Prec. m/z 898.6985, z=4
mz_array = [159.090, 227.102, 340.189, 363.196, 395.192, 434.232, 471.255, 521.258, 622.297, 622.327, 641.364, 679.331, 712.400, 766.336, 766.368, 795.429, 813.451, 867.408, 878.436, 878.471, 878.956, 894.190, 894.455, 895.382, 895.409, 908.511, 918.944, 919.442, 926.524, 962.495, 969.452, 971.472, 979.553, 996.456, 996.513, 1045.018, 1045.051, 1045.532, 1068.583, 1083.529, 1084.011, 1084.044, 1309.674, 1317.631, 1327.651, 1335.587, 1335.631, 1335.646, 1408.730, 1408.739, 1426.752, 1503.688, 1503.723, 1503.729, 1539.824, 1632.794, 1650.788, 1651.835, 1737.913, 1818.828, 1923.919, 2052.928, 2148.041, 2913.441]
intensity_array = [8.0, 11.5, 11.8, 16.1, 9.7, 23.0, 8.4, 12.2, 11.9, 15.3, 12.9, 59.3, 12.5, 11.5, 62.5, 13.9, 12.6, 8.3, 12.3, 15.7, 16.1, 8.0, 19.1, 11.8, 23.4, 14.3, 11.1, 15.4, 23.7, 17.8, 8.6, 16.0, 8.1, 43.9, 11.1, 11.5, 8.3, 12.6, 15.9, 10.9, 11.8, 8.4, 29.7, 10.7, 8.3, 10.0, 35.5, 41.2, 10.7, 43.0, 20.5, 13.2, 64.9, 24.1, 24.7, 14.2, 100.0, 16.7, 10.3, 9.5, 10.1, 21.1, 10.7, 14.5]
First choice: TGAAGIGLATLAADGSVLDTWFPAPELTESGTSATSR
Reliability: 0.99
Chemical formula: C156H247N41O56 | Theoretical neutral mass: 3590.7740 Da | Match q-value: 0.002 | Neutral mass: 3590.765 Da | Stretches of unproven order: T1-I6, G7-L8, D14-S16, P23-A24, P25-L27, T35-R37
Peaks accounted for: 159.090: W immonium | 227.102: internal-PE | 340.189: internal-PEL | 363.196: y3 | 395.192: internal-PAPE | 434.232: y4 | 471.255: b6 | 521.258: y5 | 622.327: y6 | 641.364: b8 | 679.331: y7 | 712.400: b9 | 766.368: y8 | 795.429: b10-H2O | 813.451: b10 | 894.190: p-H2O⁴⁺ | 894.455: p-NH3⁴⁺ | 895.409: y9 | 908.511: b11-H2O | 918.944: y17²⁺ | 919.442: y17²⁺ iso1 | 926.524: b11 | 969.452: y18²⁺ | 979.553: b12-H2O | 996.456: y10 | 1068.583: b13 | 1083.529: y20²⁺ | 1084.044: y20²⁺ iso1 | 1309.674: b16-H2O | 1317.631: y13-H2O | 1327.651: b16 | 1335.646: y13 | 1408.739: b17-H2O | 1426.752: b17 | 1503.729: y15 | 1539.824: b18 | 1632.794: y16-H2O | 1650.788: y16 | 1737.913: b20-H2O | 1818.828: y17-H2O | 1923.919: b21-H2O | 2052.928: y19 | 2148.041: y20-H2O | 2913.441: b30

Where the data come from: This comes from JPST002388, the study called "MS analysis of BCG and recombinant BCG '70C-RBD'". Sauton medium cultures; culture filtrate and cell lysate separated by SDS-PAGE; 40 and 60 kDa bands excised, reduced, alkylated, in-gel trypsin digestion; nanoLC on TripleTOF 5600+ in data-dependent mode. The sample: organism: Mycobacterium bovis BCG; medium: Sauton medium; extract: SDS-PAGE gel band, in-gel trypsin digest. Enzyme: trypsin. Acquisition instrument: TripleTOF 5600.